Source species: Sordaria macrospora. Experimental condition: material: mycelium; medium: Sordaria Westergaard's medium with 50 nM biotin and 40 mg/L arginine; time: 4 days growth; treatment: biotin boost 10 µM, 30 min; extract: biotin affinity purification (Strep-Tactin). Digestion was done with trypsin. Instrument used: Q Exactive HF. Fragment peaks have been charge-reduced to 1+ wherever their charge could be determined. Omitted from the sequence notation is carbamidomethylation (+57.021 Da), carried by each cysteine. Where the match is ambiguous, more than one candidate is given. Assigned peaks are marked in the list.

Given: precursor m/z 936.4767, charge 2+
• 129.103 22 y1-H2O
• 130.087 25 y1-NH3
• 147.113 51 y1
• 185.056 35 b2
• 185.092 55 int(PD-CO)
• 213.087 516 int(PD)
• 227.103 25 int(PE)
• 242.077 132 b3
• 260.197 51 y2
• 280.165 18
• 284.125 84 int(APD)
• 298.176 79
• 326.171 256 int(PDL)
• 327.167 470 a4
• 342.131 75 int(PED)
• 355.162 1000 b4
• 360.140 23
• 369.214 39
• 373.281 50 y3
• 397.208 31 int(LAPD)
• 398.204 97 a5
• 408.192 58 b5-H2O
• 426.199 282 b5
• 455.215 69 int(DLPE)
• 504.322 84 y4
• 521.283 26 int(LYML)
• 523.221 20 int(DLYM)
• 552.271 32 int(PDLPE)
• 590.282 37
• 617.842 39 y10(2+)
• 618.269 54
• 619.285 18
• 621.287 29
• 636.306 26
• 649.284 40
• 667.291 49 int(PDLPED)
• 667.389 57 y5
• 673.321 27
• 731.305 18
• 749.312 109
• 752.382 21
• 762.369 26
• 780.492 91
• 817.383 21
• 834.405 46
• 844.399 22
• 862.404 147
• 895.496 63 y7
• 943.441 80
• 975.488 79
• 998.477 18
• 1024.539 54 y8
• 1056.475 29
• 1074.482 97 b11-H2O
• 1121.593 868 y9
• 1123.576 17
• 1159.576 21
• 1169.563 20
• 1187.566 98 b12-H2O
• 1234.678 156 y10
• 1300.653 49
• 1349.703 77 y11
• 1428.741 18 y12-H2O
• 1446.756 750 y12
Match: SN(-nh3)GLAPDLPEDLYMLIK - 70% or another sequence or form - 30%
Precursor neutral mass: 1870.939 Da